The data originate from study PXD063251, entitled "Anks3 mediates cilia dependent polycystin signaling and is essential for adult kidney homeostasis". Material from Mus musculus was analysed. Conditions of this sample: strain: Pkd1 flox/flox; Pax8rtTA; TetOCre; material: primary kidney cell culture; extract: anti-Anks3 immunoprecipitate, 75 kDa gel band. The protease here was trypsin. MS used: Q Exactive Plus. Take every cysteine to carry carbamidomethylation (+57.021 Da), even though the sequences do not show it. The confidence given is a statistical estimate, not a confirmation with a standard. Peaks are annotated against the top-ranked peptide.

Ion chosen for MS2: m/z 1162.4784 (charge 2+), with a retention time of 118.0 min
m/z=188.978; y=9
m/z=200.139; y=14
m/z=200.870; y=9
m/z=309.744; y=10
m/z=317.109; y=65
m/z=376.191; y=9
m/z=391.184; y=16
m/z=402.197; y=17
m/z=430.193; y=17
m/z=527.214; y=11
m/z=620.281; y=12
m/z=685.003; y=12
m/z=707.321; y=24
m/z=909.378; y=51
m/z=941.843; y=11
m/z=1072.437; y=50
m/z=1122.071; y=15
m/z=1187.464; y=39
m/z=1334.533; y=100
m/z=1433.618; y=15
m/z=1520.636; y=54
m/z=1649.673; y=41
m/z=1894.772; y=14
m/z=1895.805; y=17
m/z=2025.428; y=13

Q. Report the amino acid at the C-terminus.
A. That is lysine (K).

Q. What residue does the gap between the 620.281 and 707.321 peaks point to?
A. Subtraction gives 87.040, which matches the residue mass of serine (S) (87.032).

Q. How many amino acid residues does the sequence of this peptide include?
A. 20 residues long.

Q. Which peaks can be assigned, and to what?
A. 317.109 b3; 391.184 y3; 402.197 a4; 430.193 b4; 527.214 b5-NH3; 620.281 y5; 707.321 y6; 909.378 y8; 1072.437 y9; 1187.464 y10; 1334.533 y11; 1433.618 y12; 1520.636 y13; 1649.673 y14; 1894.772 y16

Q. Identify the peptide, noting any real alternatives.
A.
#1 DSNINMESVFDYSDSTQDEK (99%)

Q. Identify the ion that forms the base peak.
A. The ion at m/z 1334.533 is y11, corresponding to the last 11 residues (FDYSDSTQDEK), charge 1+.

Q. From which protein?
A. Nucleolar protein 11 (Nol11, Q8BJW5), residues 516 to 535.

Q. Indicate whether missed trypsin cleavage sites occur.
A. None.